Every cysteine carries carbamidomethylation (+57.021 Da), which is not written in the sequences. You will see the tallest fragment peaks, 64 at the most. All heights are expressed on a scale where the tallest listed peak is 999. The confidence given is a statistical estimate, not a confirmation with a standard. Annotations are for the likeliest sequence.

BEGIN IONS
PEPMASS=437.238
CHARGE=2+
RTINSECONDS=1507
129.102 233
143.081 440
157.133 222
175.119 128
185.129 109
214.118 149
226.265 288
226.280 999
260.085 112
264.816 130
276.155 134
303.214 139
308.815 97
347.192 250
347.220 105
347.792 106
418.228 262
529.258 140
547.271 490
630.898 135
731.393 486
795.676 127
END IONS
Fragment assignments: 276.155 -> y2 +EK, 347.192 -> y3 +A, 418.228 -> y4 +A, 547.271 -> y5 +E, 731.393 -> y7 +AI, 143.081 -> b2 +AA, 214.118 -> b3 +A, 129.102 -> y1-H2O, 529.258 -> y5-H2O, 157.133 -> int. AI-CO, 185.129 -> int. AI
Suggested sequence: AAAIEAAEK
Conf.: 99%
Also possible: none
PTMs: none; Formula: C37H64N10O14; Calculated mass: 872.4603 Da; Intensity explained: 55%; Bonds covered: 6 of 8; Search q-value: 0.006; From protein: Peptidase M16C associated domain-containing protein (CHLRE_01g020918v5, A0A2K3E651); Neutral mass: 872.461 Da; Residues the ladder does not order: E8-K9

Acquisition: The study covers Synechocystis sp. PCC 6803 and Chlamydomonas reinhardtii. Proteolysis was carried out with trypsin. Fragmentation was done with HCD.